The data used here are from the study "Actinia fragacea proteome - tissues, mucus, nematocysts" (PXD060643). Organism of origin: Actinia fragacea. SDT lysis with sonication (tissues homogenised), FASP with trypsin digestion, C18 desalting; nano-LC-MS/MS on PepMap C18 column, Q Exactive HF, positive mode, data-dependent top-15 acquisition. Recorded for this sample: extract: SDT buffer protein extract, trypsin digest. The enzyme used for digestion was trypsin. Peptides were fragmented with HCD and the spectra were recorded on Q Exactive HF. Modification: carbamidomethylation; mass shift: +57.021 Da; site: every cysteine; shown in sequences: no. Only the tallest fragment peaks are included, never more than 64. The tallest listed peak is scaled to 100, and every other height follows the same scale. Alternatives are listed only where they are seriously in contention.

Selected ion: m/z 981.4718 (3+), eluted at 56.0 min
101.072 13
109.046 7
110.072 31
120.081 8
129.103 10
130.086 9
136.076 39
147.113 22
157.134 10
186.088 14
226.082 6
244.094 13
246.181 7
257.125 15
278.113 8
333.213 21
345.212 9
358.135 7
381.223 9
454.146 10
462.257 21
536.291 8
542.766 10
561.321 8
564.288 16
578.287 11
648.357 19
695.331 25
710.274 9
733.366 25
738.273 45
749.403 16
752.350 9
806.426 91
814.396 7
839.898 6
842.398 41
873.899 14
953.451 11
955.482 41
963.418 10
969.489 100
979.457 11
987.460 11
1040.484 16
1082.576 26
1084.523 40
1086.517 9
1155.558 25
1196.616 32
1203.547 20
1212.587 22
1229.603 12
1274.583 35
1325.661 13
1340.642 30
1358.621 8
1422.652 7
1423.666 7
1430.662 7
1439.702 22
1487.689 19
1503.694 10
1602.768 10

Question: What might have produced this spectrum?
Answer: AIQNHMFIEAGQYNENLYGTSVESVK
Confidence: firm

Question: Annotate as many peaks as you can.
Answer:
- imm. Q, 101.072
- imm. H, 110.072
- imm. F, 120.081
- y1-H2O, 129.103
- y1-NH3, 130.086
- imm. Y, 136.076
- y1, 147.113
- a2, 157.134
- internal GQ, 186.088
- internal NE-H2O, 226.082
- internal NE, 244.094
- y2, 246.181
- internal AGQ, 257.125
- internal YN, 278.113
- y3, 333.213
- internal NEN, 358.135
- y4, 462.257
- a5, 536.291
- b9^2, 542.766
- y5, 561.321
- b5, 564.288
- b10^2, 578.287
- y6, 648.357
- b6, 695.331
- y7, 749.403
- b13^2, 752.350
- y8, 806.426
- b7, 842.398
- b15^2, 873.899
- b8, 955.482
- y9, 969.489
- b17^2, 987.460
- y10, 1082.576
- b9, 1084.523
- b10, 1155.558
- y11, 1196.616
- b11, 1212.587
- y12, 1325.661
- b12, 1340.642
- y13, 1439.702
- b13, 1503.694
- y14, 1602.768

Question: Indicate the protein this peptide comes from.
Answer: Disks large homolog 1-like isoform X1 (LOC116289964, A0A6P8HAY6, Actinia tenebrosa), residues 755 to 780.

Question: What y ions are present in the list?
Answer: y1, y2, y3, y4, y5, y6, y7, y8, y9, y10, y11, y12, y13 and y14.

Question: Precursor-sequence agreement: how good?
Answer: The error is +0.7 ppm, given a calculated m/z of 981.4712.

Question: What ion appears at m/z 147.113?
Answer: Ion: y1. m/z: 147.113. Corresponds to the last residue (K), charge 1+.